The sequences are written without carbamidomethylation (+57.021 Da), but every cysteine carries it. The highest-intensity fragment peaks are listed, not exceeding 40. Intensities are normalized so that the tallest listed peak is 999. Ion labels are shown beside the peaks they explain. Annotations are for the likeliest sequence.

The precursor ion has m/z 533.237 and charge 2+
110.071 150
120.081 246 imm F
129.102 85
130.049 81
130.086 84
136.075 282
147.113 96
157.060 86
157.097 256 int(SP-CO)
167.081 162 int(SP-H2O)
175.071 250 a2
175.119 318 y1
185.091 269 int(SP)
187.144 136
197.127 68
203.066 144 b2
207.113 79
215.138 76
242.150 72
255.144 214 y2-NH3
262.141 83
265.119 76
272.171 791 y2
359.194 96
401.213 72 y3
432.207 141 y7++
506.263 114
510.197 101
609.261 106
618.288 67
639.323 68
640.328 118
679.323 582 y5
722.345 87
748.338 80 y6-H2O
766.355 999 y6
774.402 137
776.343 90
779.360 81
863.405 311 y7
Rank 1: DSPSFMEPR [0.99]
Formula: C45H68N12O16S | Calculated monoisotopic mass: 1064.4597 Da | Intensity explained: 66% | Precursor neutral mass: 1064.459 Da

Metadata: Sample details: run type: standard. Fragmentation method: HCD. The peptides are synthetic standards.